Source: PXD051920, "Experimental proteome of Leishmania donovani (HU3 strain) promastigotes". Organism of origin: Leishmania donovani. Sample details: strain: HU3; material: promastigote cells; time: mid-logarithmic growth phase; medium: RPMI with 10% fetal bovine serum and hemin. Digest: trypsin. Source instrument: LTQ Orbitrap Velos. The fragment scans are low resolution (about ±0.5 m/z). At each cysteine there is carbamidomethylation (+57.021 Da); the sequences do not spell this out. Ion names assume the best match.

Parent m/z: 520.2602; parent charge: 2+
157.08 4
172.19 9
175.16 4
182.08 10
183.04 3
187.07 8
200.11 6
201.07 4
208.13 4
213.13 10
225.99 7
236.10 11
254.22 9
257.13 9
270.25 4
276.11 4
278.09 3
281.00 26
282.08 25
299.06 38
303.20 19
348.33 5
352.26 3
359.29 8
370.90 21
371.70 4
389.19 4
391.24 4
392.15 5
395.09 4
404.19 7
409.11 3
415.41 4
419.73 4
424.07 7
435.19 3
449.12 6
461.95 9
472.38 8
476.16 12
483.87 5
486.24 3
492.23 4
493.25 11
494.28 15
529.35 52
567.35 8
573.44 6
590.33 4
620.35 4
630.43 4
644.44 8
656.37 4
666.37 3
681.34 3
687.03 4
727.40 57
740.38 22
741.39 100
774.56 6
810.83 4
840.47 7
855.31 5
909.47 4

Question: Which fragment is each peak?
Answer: a2 (172.19), y1 (175.16), b2-H2O (182.08), b2 (200.11), b3 (299.06), y2 (303.20), b5-H2O (493.25), b5-NH3 (494.28), y4 (529.35), b6-H2O (590.33), y5 (644.44), y6 (741.39), y7 (840.47)

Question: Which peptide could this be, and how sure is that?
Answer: QAVPDPEQR [0.90]

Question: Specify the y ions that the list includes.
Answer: y1, y2, y4, y5, y6 and y7.